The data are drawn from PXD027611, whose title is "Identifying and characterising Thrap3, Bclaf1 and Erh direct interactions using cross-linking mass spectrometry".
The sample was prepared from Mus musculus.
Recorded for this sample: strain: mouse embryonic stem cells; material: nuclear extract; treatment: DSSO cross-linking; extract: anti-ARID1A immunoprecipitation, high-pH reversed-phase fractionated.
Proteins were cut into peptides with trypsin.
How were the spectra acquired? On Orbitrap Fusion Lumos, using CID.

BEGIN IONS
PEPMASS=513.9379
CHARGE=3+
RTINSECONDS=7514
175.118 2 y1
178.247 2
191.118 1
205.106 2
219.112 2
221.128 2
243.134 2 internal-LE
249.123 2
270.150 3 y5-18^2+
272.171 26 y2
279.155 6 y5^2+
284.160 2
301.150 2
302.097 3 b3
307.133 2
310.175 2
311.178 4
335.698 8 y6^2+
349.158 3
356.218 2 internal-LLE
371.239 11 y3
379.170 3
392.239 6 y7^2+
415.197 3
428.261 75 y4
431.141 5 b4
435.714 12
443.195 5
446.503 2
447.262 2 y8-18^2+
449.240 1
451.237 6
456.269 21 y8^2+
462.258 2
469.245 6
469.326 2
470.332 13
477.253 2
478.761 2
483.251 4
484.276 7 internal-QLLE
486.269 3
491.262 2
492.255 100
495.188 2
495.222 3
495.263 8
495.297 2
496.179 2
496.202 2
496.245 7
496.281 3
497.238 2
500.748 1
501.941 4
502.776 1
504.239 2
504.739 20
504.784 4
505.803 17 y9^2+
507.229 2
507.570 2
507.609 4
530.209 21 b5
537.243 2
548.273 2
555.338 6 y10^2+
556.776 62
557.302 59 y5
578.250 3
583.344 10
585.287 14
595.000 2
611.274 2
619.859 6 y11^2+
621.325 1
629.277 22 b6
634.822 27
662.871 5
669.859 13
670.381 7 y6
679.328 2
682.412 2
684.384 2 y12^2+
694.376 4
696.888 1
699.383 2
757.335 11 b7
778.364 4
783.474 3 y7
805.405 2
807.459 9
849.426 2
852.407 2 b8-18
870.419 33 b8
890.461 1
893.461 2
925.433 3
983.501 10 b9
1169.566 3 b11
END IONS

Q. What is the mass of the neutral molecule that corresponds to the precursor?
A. The neutral mass is 1538.792 Da, from (m/z − 1.00728) × 3.

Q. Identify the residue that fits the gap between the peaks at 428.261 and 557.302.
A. That is a gap of 129.041, so it matches glutamate (E) (residue mass 129.043).

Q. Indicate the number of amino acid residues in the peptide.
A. Peptide length = 14 residues.

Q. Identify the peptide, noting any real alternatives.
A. DGEEVVQLLEGVPR, 0.99